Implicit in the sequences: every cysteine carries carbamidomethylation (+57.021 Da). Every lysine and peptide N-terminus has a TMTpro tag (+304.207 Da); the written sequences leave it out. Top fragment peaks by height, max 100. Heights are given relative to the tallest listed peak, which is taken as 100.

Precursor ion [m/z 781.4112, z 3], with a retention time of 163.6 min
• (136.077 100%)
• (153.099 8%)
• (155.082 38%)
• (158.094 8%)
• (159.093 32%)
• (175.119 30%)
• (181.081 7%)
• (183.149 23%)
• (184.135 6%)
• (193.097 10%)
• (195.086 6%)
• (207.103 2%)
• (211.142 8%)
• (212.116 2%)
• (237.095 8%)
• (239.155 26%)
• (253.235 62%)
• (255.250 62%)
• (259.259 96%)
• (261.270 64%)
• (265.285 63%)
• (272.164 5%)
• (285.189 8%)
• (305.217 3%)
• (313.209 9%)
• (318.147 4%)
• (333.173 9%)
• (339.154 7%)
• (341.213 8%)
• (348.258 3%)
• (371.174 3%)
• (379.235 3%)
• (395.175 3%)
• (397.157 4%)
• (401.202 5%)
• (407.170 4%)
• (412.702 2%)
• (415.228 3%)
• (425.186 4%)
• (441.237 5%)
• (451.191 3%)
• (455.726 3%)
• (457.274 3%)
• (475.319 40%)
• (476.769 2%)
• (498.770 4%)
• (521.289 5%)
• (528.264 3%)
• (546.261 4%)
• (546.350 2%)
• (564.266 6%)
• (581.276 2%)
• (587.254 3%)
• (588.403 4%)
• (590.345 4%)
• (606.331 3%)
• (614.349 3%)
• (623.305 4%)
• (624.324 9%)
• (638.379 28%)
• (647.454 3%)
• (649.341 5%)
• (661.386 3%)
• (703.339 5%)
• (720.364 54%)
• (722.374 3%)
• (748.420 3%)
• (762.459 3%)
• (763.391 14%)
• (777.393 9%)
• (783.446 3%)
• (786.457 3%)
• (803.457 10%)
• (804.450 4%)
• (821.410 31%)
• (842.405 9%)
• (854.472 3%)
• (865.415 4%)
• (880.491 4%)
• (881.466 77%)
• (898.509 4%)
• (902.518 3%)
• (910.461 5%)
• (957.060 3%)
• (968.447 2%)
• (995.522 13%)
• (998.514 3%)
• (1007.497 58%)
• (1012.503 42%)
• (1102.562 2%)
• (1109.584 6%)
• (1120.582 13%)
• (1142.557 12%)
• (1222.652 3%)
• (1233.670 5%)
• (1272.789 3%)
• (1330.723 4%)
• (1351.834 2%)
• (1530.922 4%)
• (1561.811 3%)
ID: AVYQDMPLIWTPGYLDR 99%
Mods: only the fixed ones
Bond coverage: 11 of 16
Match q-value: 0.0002
Protein match: Small ribosomal subunit protein mS27 (Mrps27, G3HIT8)
Protein's organism: Cricetulus griseus
Labelled peaks: Y immonium (136.08), b5 (881.47), y8 (1007.50), y6 (720.36), b6 (1012.50), b2 (475.32), int PG (155.08), W immonium (159.09), y7 (821.41), y1 (175.12), b3 (638.38), int PL-CO (183.15), y9 (1120.58), int PL (211.14), y1-NH3 (158.09), b7 (1109.58), y10 (1233.67), y6-NH3 (703.34), int PGY (318.15), y5 (623.31), y11 (1330.72), a1 (348.26), b8 (1222.65), y12-H2O++ (722.37), b4-H2O (748.42), y9-H2O (1102.56)

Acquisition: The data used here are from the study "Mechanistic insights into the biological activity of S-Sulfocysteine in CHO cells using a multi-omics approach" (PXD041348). The material is from Cricetulus griseus. Sample conditions: run type: fraction series; strain: CHO-K1 GS; material: cells; extract: tryptic peptides, high pH reversed-phase fraction; fraction: fraction 3. Proteolysis: trypsin. The measurements were made on timsTOF Pro.